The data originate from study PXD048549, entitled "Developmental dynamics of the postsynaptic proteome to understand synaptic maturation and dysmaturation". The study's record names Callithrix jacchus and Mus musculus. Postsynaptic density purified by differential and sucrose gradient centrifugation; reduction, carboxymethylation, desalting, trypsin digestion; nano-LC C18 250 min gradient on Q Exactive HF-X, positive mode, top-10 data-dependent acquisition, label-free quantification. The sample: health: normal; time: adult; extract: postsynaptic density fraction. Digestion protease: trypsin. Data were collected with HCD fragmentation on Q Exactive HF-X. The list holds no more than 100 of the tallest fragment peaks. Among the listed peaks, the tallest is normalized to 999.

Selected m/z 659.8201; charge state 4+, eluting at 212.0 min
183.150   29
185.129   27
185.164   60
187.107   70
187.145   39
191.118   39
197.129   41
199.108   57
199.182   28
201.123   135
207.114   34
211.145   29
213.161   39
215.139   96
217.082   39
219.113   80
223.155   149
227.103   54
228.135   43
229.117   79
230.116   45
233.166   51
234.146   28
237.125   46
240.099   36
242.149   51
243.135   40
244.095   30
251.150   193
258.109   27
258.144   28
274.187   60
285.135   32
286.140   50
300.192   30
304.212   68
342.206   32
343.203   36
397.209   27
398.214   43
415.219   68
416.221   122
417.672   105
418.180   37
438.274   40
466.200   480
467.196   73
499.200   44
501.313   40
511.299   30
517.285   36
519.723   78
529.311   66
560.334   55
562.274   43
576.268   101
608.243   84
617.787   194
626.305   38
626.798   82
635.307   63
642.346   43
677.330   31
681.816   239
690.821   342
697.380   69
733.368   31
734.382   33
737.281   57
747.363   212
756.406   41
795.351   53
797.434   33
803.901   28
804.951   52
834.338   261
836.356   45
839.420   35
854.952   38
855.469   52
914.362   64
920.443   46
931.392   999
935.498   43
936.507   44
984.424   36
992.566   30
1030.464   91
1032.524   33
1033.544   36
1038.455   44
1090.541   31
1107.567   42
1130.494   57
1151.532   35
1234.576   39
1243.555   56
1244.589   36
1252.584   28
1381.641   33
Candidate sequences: {"HIFC(cm)VHGGEITQLLVPPENC(cm)SAR": "99%"}
Theoretical neutral mass: 2635.2523 Da; Precursor mass error: -0.4 ppm; Share of listed intensity explained: 60%; Backbone bonds with an ion: 13 of 22; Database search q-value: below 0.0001; Order not fixed by the main ion series: H1-I2, C4-H6, G7-E9, N19-R23
Labelled peaks:
  185.16 internal LV-CO
  187.15 internal IT-CO
  197.13 internal VP
  199.11 internal PE-CO
  213.16 internal LV
  215.14 internal IT
  223.16 a2
  227.10 internal PE
  242.15 internal QL
  243.14 internal EI
  244.10 internal EN
  251.15 b2
  398.21 b3
  417.67 y7^2
  466.20 y8^2
  519.72 b9^2
  576.27 b10^2
  608.24 y5
  617.79 b11-H2O^2
  626.80 b11^2
  681.82 b12-H2O^2
  690.82 b12^2
  737.28 y6
  747.36 b13^2
  795.35 b6
  803.90 b14^2
  834.34 y7
  914.36 y8-NH3
  931.39 y8
  1030.46 y9
  1038.46 b9
  1151.53 b10
  1234.58 b11-H2O
  1252.58 b11